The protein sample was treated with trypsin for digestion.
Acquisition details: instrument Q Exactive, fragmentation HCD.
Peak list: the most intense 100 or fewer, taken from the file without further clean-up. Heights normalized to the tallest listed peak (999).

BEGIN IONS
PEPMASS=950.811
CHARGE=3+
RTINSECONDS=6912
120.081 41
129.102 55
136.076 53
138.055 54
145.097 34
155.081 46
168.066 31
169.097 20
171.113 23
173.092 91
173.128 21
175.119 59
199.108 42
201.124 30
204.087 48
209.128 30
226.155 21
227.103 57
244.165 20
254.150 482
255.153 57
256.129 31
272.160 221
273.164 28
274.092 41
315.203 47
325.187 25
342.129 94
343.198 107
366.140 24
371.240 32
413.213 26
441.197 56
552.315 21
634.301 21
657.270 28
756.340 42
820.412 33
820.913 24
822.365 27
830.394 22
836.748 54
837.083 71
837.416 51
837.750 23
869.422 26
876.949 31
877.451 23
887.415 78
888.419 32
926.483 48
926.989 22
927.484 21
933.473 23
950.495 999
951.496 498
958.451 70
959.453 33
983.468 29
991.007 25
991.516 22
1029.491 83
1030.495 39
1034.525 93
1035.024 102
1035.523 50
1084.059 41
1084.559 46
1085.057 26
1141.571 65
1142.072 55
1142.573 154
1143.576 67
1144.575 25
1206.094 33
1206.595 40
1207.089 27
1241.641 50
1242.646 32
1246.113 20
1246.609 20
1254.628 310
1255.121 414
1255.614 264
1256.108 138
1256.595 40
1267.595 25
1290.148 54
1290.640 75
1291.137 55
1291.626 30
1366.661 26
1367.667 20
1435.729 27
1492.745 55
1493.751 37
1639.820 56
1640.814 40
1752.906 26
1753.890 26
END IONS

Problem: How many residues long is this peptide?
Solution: Residue count: 27.

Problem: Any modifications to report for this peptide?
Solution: Yes. The peptide carries the following: carbamidomethylation on H15 and carbamidomethylation on C21.

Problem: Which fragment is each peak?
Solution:
175.119	y_1
371.240	y_3
830.394	y_7
887.415	y_8
958.451	y_9
1029.491	y_10
1142.573	y_11
1241.641	y_12
1435.729	y_13
1492.745	y_14
1639.820	y_15
820.412	y_15 2+
1752.906	y_16
876.949	y_16 2+
926.483	y_17 2+
991.007	y_18 2+
1034.525	y_19 2+
1084.059	y_20 2+
1141.571	y_21 2+
1206.094	y_22 2+
1254.628	y_23 2+
1290.148	y_24 2+
173.092	b_2
272.160	b_3
343.198	b_4
155.081	b_2-H2O
254.150	b_3-H2O
325.187	b_4-H2O
145.097	a_2
244.165	a_3
315.203	a_4
169.097	internal AP
171.113	internal VA
173.128	internal TV-CO
199.108	internal PE-CO
201.124	internal TV
227.103	internal PE
342.129	internal PED
441.197	internal PEDV
657.270	internal PEDVSE
120.081	immonium F
255.153	b_3-H2O M+1
273.164	b_3 M+1
820.913	y_15 2+ M+1
877.451	y_16 2+ M+1
888.419	y_8 M+1
926.989	y_17 2+ M+1
927.484	y_17 2+ M+2
959.453	y_9 M+1
991.516	y_18 2+ M+1
1030.495	y_10 M+1
1035.024	y_19 2+ M+1
1035.523	y_19 2+ M+2
1084.559	y_20 2+ M+1
1085.057	y_20 2+ M+2
1142.072	y_21 2+ M+1
1143.576	y_11 M+1
1144.575	y_11 M+2
1206.595	y_22 2+ M+1
1207.089	y_22 2+ M+2
1242.646	y_12 M+1
1255.121	y_23 2+ M+1
1255.614	y_23 2+ M+2
1256.108	y_23 2+ M+3
1290.640	y_24 2+ M+1
1291.137	y_24 2+ M+2
1493.751	y_14 M+1
1640.814	y_15 M+1

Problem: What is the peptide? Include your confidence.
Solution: ATVAPEDVSEVIFGH[Carbamidomethyl]VLAAGC[Carbamidomethyl]GQNPVR (probable, 90%)

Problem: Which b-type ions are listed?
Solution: b2, b3 and b4.

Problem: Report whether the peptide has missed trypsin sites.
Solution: No, none.